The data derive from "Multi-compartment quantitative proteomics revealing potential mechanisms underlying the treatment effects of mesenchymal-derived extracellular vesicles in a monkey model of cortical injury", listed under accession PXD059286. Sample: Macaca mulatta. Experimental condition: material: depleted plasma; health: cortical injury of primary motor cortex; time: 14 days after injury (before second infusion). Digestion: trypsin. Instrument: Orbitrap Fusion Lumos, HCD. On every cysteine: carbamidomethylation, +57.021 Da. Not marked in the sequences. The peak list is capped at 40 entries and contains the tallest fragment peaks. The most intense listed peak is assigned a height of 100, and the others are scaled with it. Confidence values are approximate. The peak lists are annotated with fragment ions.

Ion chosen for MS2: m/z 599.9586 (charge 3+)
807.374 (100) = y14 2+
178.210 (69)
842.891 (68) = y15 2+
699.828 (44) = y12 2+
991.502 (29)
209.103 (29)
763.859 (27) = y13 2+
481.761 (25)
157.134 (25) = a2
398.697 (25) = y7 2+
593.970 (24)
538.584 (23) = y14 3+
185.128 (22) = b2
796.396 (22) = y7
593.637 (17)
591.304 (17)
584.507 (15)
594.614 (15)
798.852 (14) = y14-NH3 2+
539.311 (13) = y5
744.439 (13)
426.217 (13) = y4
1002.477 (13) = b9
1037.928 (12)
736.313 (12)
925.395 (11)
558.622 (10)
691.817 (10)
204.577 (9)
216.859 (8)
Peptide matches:
1) LASQACRTNPCLHGGR (confidence 90%)
Formula: C71H120N28O23S2
Calculated monoisotopic mass: 1796.8523 Da
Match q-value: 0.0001
Measured neutral mass: 1796.854 Da